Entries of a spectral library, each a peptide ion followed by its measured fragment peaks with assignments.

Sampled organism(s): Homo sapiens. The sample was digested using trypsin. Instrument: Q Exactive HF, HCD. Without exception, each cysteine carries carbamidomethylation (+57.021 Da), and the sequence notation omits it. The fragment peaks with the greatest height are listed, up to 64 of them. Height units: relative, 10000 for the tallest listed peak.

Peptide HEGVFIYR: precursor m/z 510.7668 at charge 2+
<peaks>
101.165/107;
102.055/154 "Imm-E";
105.981/113;
110.072/10000 "Imm-H";
110.076/228;
115.087/161;
120.081/1378 "Imm-F";
129.102/149;
136.076/945 "Imm-Y";
136.919/124;
138.066/406;
138.473/122;
156.077/2573;
158.092/152 "y1-NH3";
166.061/124;
169.086/102;
175.119/1505 "y1";
176.082/149;
194.093/462;
207.925/119;
210.893/742;
221.104/583;
222.089/149;
223.155/128;
239.114/1344 "a2";
239.151/1340;
249.098/881 "b2-H2O";
251.150/136;
256.178/524;
267.109/1566 "b2";
285.135/458;
302.685/122;
303.146/185;
304.165/590 "int GVF";
306.120/260 "b3-H2O";
321.156/608 "y2-NH3";
324.129/136 "b3";
338.183/214 "y2";
359.182/122;
394.344/124;
434.241/170 "y3-NH3";
451.266/131 "y3";
492.757/212;
557.320/146;
570.267/194 "b5";
581.255/145;
598.335/629 "y4";
626.341/172;
689.356/207;
717.349/146;
754.425/2969 "y6";
764.320/203;
836.421/1192;
865.454/162 "y7-H2O";
883.467/2367 "y7";
930.577/141;
946.681/121
</peaks>
Probability: 99%

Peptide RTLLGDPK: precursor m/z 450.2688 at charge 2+
<peaks>
101.108/442 "Imm-K";
110.072/583;
112.087/150 "Imm-R-NH3";
115.087/113;
116.071/142;
120.081/152;
129.102/2524 "y1-H2O";
130.086/821 "y1-NH3";
136.076/242;
147.113/2288 "y1";
157.109/268;
158.093/119;
175.119/320;
199.181/113;
209.129/328;
213.135/179;
226.155/1897 "y2-H2O";
227.139/269 "y2-NH3";
241.129/196 "b2-NH3";
244.166/8667 "y2";
253.093/117;
354.213/150 "b3-NH3";
484.325/181 "b4";
524.320/129 "b5-NH3";
541.345/312 "b5";
558.374/318;
567.361/352;
584.388/1692;
612.344/147;
638.364/172 "b6-H2O";
639.346/1016 "b6-NH3";
656.373/10000 "b6"
</peaks>
Probability: 99%

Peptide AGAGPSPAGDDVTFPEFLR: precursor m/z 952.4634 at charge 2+
<peaks>
115.087/1841;
120.081/6311 "Imm-F";
127.087/3330;
129.103/1583;
136.076/2749;
143.082/1477;
147.113/1279;
155.081/4677;
157.097/1568;
167.082/1761;
169.098/1274;
171.077/5255;
175.119/3669 "y1";
183.150/1178;
185.092/3696;
191.118/3489;
210.625/5250;
212.103/1776;
213.087/6008;
219.113/6746;
224.102/1481 "int GPS-H2O";
226.118/3247 "int AGP";
227.103/1409;
229.130/1295 "a4";
230.114/9520;
231.098/1148;
238.119/1522;
240.134/1049;
242.113/1071 "int GPS";
257.125/1401 "b4";
312.155/1280;
325.189/1280;
332.197/4325;
341.146/1265 "int PAGD";
343.197/1205;
360.140/1103;
370.173/1097;
390.165/1275;
410.204/1170 "int PSPAG";
423.199/2001 "b6-H2O";
427.183/1969;
435.270/1209 "y3";
456.174/1819 "int PAGDD";
490.224/3019;
497.236/1084;
640.405/1270;
661.366/10000 "y5";
683.330/1071;
700.365/7504;
732.364/4896 "y13²⁺";
764.334/1685;
808.435/3507 "y6";
813.448/1234;
909.485/6523 "y7";
1008.551/5402 "y8";
1026.552/1102;
1039.417/1142;
1123.572/4055 "y9";
1223.531/1163;
1295.629/5106 "y11";
1366.661/1789 "y12";
1415.704/1076;
1463.720/9646 "y13";
1550.732/1870 "y14"
</peaks>
Probability: 99%

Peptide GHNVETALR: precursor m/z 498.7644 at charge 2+
<peaks>
110.072/4619 "Imm-H";
112.087/215 "Imm-R-NH3";
122.072/1338;
129.102/280;
136.076/902;
143.118/274;
147.113/258;
150.066/1114;
158.092/467 "y1-NH3";
159.092/324;
166.061/522;
167.093/3931 "a2";
175.119/2832 "y1";
177.077/475 "b2-H2O";
178.061/3960;
182.129/231;
183.113/249;
183.149/307;
186.124/308 "int NV-CO";
194.104/340;
195.088/10000 "b2";
207.088/282;
207.113/888;
214.119/332 "int NV";
235.083/231;
235.144/469;
252.109/709 "int HN";
271.176/521 "y2-NH3";
274.093/280;
288.204/277 "y2";
291.120/1395 "b3-H2O";
292.104/434 "b3-NH3";
309.131/1791 "b3";
342.213/322 "y3-NH3";
343.209/243;
343.656/283;
345.167/308;
359.240/346 "y3";
380.204/275 "a4";
408.199/294 "b4";
416.674/232;
460.288/1597 "y4";
461.741/328 "y8-NH3²⁺";
466.733/271;
470.254/667 "y8²⁺";
472.734/373;
475.739/406;
481.246/2595;
489.266/255;
491.211/247;
523.316/256;
571.319/319 "y5-H2O";
589.331/2549 "y5";
632.300/221;
686.304/221;
688.399/2505 "y6";
744.300/231;
761.344/321;
767.404/237;
768.397/486;
785.415/1312 "y7-NH3";
802.442/7104 "y7";
813.410/269;
858.342/462
</peaks>
Probability: 99%

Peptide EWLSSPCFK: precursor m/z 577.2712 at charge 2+
<peaks>
104.053/459;
105.804/469;
110.072/856;
120.081/3599 "Imm-F";
129.103/2490 "y1-H2O";
130.065/4111;
130.087/813 "y1-NH3";
132.081/948;
133.043/1155 "Imm-C(cam)";
136.076/2118;
139.051/651;
143.118/521;
147.077/1782;
147.113/2170 "y1";
157.061/5459;
159.092/780 "Imm-W";
165.055/505;
173.129/5166 "int LS-CO";
175.119/549;
185.166/759;
187.087/2031;
187.360/442;
201.123/1790 "int LS";
230.096/1047 "int PC-CO";
255.147/502;
258.091/3352 "int PC";
270.124/4702;
270.142/584;
272.175/633;
279.569/484;
280.109/2932;
288.135/4287 "a2";
294.181/2869 "y2";
298.119/3796 "b2-H2O";
304.219/1368;
314.151/571;
316.129/2148 "b2";
355.070/807;
405.160/1177 "int PCF";
450.972/484;
454.212/919 "y3";
455.336/627;
551.265/10000 "y4";
638.240/507;
638.298/2600 "y5";
725.329/6982 "y6";
780.109/556;
838.412/4141 "y7";
941.519/623;
1036.357/515
</peaks>
Probability: 99%

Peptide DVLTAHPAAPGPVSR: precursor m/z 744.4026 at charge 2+
<peaks>
102.056/526;
110.072/3044 "Imm-H";
115.087/739 "int AA-CO";
120.081/415;
127.087/222 "int PG-CO";
136.076/620;
143.082/1691 "int AA";
147.113/519;
155.082/414 "int PG";
159.077/231;
171.077/826;
175.119/1229 "y1";
181.109/454 "int AH-CO";
183.149/195;
185.092/234;
187.108/914 "a2";
201.124/244;
209.103/340 "int AH";
210.726/633;
215.103/1620 "b2";
227.103/219;
230.077/751;
235.119/482 "int HP";
241.082/506;
242.114/451;
243.109/387;
259.093/704;
272.124/997;
310.152/479 "int TAH";
328.186/750 "b3";
359.120/715;
369.178/607;
401.286/200;
411.224/1227 "b4-H2O";
426.242/482 "y9²⁺";
429.235/682 "b4";
482.262/1366 "b5-H2O";
485.766/727 "y10-H2O²⁺";
494.770/794 "y10²⁺";
500.273/486 "b5";
511.236/245;
516.315/567;
544.288/497;
580.814/228 "y12²⁺";
595.318/403 "y6-NH3";
609.337/1096 "a6";
612.347/1448 "y6";
637.331/1190 "b6";
651.313/196;
683.382/638 "y7";
754.421/541 "y8";
775.423/250;
851.474/10000 "y9";
870.467/730;
871.472/1427;
903.478/422;
941.460/207;
988.535/1609 "y10";
989.424/204;
990.512/242;
1029.539/808;
1059.575/809 "y11";
1087.565/1438;
1160.617/608 "y12"
</peaks>
Probability: 99%